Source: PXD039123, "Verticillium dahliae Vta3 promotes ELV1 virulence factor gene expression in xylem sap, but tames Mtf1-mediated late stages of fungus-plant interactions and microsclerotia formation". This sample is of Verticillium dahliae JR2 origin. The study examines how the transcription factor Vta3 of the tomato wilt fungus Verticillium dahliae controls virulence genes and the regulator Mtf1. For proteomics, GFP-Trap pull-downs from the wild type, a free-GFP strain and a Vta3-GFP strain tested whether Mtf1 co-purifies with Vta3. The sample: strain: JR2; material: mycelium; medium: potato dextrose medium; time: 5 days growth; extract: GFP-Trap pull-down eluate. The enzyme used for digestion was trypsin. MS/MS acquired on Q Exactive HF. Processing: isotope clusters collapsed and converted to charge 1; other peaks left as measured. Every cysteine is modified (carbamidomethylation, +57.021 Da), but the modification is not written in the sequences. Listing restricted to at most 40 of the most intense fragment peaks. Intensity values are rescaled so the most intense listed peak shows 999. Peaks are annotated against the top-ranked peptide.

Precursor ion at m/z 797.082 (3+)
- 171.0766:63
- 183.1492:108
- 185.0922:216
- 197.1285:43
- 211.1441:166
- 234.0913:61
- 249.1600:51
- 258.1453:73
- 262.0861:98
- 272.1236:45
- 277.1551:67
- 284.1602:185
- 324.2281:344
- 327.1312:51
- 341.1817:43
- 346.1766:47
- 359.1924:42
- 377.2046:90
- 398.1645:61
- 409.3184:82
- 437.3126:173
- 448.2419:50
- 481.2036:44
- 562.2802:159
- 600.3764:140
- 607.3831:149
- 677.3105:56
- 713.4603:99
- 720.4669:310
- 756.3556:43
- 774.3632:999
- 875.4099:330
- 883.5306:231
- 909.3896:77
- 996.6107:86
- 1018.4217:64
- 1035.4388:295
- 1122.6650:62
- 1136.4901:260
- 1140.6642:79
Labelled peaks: 377.2046 y3 +TEK | 448.2419 y4 +A | 562.2802 y5 +N | 677.3105 y6 +D | 774.3632 y7 +P | 875.4099 y8 +T | 1035.4388 y9 +C | 1136.4901 y10 +T | 185.0922 b2 +SP | 284.1602 b3 +V | 607.3831 b6 +PLL | 720.4669 b7 +I | 883.5306 b8 +Y | 996.6107 b9 +L | 1140.6642 b11 +SG | 258.1453 y2-H2O | 359.1924 y3-H2O | 756.3556 y7-H2O | 1018.4217 y9-NH3 | 1122.6650 b11-H2O | 183.1492 int. PL-CO | 197.1285 int. PV | 211.1441 int. PL | 234.0913 int. TC-CO | 249.1600 int. IY-CO | 262.0861 int. TC | 277.1551 int. IY | 324.2281 int. PLL | 327.1312 int. PDN | 398.1645 int. PDNA | 437.3126 int. PLLI | 600.3764 int. PLLIY | 713.4603 int. PLLIYL
Possible identities:
1. SPVPLLIYLSGLTCTPDNATEK: 0.99
Modified residues: only the fixed ones
Molecular formula: C106H173N25O35S
Calculated monoisotopic mass: 2388.2247 Da
Intensity explained: 93%
Cleavages seen: 15 of 21
Precursor neutral mass: 2388.224 Da
Residues the ladder does not order: S1-P2, P4-L6, S10-G11, T20-K22